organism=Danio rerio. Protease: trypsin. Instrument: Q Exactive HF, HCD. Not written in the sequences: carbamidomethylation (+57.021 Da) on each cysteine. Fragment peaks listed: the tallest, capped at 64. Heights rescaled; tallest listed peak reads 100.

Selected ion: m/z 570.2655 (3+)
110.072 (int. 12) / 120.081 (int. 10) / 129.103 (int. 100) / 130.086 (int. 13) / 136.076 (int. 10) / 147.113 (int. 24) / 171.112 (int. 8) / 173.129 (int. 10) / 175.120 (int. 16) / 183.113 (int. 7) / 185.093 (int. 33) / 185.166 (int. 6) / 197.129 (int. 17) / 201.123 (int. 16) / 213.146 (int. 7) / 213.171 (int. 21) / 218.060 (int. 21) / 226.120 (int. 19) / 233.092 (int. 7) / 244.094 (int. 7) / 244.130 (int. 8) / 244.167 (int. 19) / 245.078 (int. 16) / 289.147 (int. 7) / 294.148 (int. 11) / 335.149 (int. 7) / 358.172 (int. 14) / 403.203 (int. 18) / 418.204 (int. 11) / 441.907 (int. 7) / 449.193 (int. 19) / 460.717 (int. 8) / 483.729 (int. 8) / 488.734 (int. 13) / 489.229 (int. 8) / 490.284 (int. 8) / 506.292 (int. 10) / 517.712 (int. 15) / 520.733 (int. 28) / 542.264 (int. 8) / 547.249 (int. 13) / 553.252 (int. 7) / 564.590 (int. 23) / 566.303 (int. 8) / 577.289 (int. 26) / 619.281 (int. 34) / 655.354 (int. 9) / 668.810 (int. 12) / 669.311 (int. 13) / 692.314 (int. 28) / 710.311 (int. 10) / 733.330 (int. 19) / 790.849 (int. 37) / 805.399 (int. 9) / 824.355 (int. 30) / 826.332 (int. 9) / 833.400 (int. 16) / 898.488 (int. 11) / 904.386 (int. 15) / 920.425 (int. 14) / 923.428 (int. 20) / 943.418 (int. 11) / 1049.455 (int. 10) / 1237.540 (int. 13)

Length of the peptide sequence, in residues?
Residues: 14.

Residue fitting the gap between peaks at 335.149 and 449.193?
Taking the difference yields 114.044, in agreement with asparagine (N), residue mass 114.043.

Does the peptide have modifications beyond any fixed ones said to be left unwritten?
No.

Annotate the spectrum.
175.120 y1; 335.149 y2; 449.193 y3; 577.289 y4; 289.147 y4 2+; 692.314 y5; 805.399 y6; 403.203 y6 2+; 920.425 y7; 460.717 y7 2+; 1049.455 y8; 1237.540 y10; 619.281 y10 2+; 668.810 y11 2+; 733.330 y12 2+; 790.849 y13 2+; 244.130 b2; 904.386 b8; 226.120 b2-H2O; 564.590 parent-NH3 3+; 358.172 internal-DKN; 669.311 y11 2+ M+1

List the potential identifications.
KDEVSTEDLDKNCR (confident, 99%)
Another precursor seems to contribute: GCVNYEGADR/2 at m/z 570.74, with 218.060 b2; 418.204 y4; 547.249 y5; 710.311 y6; 824.355 y7; 923.428 y8